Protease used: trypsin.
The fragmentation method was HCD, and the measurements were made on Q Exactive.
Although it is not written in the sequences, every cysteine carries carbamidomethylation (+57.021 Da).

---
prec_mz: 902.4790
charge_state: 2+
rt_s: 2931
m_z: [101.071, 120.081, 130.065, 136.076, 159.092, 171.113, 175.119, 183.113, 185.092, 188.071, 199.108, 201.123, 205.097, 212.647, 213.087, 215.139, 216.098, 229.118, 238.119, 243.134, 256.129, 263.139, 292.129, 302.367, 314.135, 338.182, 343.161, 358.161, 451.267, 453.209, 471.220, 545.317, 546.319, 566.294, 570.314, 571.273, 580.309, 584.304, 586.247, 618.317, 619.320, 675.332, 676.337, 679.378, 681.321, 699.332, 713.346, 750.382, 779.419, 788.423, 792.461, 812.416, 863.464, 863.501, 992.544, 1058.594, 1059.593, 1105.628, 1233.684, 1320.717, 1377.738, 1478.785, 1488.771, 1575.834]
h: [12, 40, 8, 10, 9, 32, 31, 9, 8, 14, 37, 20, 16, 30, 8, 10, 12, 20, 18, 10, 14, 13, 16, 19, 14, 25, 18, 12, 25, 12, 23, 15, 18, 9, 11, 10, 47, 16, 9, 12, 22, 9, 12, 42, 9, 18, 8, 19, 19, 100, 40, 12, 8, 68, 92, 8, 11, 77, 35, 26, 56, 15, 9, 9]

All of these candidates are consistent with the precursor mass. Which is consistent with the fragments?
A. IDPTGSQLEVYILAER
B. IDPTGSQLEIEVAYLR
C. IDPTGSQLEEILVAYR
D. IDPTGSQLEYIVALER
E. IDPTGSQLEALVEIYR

IDPTGSQLEALVEIYR, labeled E.

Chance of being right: 99%
Ions assigned: {"y14^2": 788.423, "y8": 992.544, "y9": 1105.628, "y7": 863.501, "y12": 1377.738, "y4": 580.309, "y5": 679.378, "y6": 792.461, "internal PT": 199.108, "y10": 1233.684, "internal PT-CO": 171.113, "y1": 175.119, "y11": 1320.717, "y3": 451.267, "y2": 338.182, "internal PTGSQ": 471.220, "a2": 201.123, "b2": 229.118, "y14-H2O^2": 779.419, "internal PTG-H2O": 238.119, "internal PTGS": 343.161, "b7": 699.332, "internal PTGSQL": 584.304, "y13": 1478.785, "internal PTG": 256.129, "internal DPT": 314.135, "internal SQ": 216.098, "imm Q": 101.071, "b8": 812.416, "imm Y": 136.076, "internal LE": 243.134, "b6": 571.273, "internal LE-CO": 215.139, "y14": 1575.834, "b7-H2O": 681.321, "internal DP-CO": 185.092, "internal DP": 213.087}